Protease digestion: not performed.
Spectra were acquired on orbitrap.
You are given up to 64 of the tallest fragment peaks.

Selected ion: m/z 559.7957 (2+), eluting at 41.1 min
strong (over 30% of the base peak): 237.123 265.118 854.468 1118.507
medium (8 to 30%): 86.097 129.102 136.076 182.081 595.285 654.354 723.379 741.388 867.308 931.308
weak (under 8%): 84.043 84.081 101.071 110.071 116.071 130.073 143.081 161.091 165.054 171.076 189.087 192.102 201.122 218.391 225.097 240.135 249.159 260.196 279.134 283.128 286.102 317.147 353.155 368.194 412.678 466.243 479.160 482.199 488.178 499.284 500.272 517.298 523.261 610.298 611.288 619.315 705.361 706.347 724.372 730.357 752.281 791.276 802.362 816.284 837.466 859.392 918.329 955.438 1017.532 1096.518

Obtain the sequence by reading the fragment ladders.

The precursor has m/z 559.7957 and charge 2+, which gives a neutral mass of 1117.577 Da.

y ions read from the C-terminal end; the starting point is water plus a proton (19.018):
y2 260.196: +241.178 = maybe K + L/I; order not shown
y4 517.298: +257.102 = maybe A + W, or E + Q; order not shown
y5 654.354: +137.056 = H
y6 741.388: +87.034 = S
y7 854.468: +113.080 = L/I
y8 1017.532: +163.064 = Y
From the end of the y ladder to the whole peptide (MH+): 101.05 = T

With a proton (1.007) as the starting point, the b ladder from the N-terminus reads:
b2 265.118: +264.111 = maybe T + Y; order not shown
b(n) 730.357: +465.239 = a gap, not read here
b(n) 859.392: +129.035 = E
MH+ minus water minus the last b ion: 241.18 = maybe K + L/I; order not shown

b 730.357 plus y 517.298 differs from the neutral mass plus two protons by 128.06 = Q

Reading, N- to C-terminus: TYLSHQE[241.178 Da] (unresolved stretches are given as masses). Leu and Ile weigh the same, so both are written L.

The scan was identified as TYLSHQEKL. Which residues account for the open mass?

- KL: calculated 241.179, observed 241.178
The peptide's calculated mass is 1117.577 Da.

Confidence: confident, 99%
What each peak is: 260.196 = y2; 517.298 = y4; 654.354 = y5; 741.388 = y6; 854.468 = y7; 1017.532 = y8; 265.118 = b2; 730.357 = b6; 859.392 = b7; 499.284 = y4-H2O; 500.272 = y4-NH3; 723.379 = y6-H2O; 237.123 = a2; 201.122 = int(LS); 225.097 = int(SH); 353.155 = int(SHQ); 466.243 = int(LSHQ); 482.199 = int(SHQE); 523.261 = int(HQEK); 84.043 = imm(E-H2O); 84.081 = imm(K-NH3); 86.097 = imm(L/I); 101.071 = imm(Q); 110.071 = imm(H); 136.076 = imm(Y)